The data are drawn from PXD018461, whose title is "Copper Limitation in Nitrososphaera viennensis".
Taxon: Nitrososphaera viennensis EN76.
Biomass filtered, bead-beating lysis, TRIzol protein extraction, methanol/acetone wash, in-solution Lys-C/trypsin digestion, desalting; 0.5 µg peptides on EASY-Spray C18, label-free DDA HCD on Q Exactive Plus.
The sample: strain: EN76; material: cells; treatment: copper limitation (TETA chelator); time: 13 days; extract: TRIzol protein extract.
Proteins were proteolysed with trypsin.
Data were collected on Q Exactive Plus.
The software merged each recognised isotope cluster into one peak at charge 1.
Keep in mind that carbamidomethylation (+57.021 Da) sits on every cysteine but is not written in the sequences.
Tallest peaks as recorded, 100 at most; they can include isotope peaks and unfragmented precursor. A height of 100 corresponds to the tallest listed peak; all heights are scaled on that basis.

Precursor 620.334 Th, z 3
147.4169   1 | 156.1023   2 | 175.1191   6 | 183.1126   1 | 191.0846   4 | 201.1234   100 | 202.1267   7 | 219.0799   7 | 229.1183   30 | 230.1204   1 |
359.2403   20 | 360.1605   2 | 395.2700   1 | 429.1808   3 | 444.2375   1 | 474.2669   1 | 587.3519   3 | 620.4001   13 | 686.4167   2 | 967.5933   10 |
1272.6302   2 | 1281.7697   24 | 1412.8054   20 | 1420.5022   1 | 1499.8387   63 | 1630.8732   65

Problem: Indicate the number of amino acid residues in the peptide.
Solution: 17 residues long.

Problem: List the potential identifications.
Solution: {"DIMSMGTRPIAVLDALR": "99%"}

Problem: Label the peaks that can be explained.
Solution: 175.1191 [y1], 191.0846 [internal MS-CO], 201.1234 [a2], 202.1267 [a2 isotope], 219.0799 [internal MS], 229.1183 [b2], 230.1204 [b2 isotope], 359.2403 [y3], 360.1605 [b3], 429.1808 [b4-H2O], 474.2669 [y4], 587.3519 [y5], 686.4167 [y6], 967.5933 [y9], 1281.7697 [y12], 1412.8054 [y13], 1499.8387 [y14], 1630.8732 [y15]

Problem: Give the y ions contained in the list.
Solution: y1, y3, y4, y5, y6, y9, y12, y13, y14 and y15.

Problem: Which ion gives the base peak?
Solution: The m/z 201.1234 peak is a2, meaning the first 2 residues (DI), charge 1+, minus CO.

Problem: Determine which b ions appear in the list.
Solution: b2 and b3.